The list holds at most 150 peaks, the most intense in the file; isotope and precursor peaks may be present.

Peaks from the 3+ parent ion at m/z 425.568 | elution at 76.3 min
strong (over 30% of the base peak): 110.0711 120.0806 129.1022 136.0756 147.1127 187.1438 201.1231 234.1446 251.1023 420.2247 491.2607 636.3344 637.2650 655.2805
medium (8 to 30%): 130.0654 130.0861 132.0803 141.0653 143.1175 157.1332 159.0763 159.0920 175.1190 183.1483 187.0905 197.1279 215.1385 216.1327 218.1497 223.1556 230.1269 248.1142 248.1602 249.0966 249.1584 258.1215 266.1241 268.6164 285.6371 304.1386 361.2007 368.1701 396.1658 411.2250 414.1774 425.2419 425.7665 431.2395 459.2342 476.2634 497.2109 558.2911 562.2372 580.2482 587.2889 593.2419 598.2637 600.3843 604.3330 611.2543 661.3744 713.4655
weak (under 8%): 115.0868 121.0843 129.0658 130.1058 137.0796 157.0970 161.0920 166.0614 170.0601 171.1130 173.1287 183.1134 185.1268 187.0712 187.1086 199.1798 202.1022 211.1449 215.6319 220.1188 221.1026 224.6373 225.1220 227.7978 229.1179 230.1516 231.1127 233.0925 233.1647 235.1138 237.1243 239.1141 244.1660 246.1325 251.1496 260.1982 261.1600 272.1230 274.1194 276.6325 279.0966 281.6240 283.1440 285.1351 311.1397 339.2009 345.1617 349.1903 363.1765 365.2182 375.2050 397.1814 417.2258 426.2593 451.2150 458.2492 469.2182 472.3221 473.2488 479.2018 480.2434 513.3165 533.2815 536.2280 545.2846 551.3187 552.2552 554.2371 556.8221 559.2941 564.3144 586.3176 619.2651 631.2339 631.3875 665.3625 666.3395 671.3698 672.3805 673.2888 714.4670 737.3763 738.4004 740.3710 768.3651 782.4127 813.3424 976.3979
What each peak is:
* 147.1127 = y1+ +K
* 248.1602 = y2+ +T
* 411.2250 = y3+ +Y
* 558.2911 = y4+ +F
* 671.3698 = y5+ +I
* 266.1241 = b2+ +QH
* 363.1765 = b3+ +P
* 476.2634 = b4+ +I
* 129.1022 = y1-H2O+
* 130.0861 = y1-NH3+
* 230.1516 = y2-H2O+
* 782.4127 = y6-NH3+
* 248.1142 = b2-H2O+
* 249.0966 = b2-NH3+
* 458.2492 = b4-H2O+
* 459.2342 = b4-NH3+
* 587.2889 = b5-NH3+
* 339.2009 = internal-PIQ
* 110.0711 = imm(H)
* 120.0806 = imm(F)
* 136.0756 = imm(Y)
* 121.0843 = imm(F) iso1
* 130.1058 = y1-H2O+ iso1
* 137.0796 = imm(Y) iso1
* 559.2941 = y4+ iso1
Candidates: {"QHPIQIFYTK": "99%"}
PTMs: none
Calculated mass: 1273.6819 Da
Matched intensity: 31%
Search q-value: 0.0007
Protein: ATP-dependent RNA helicase DHX33 (Dhx33, Q80VY9)
Taxon: Mus musculus
Observed mass: 1273.682 Da
Order taken from the database: Q1-H2
Likely co-fragmented peptide: EFHTTGLAWSK, 3+, precursor 426.22. Ions: y2+ 234.1446, b3+ 414.1774, y3+ 420.2247, y4+ 491.2607, b6+ 673.2888

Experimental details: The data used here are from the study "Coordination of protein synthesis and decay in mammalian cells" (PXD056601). The analysed material came from Mus musculus. Digestion: trypsin. Spectra were recorded on Orbitrap Exploris 480 using HCD fragmentation.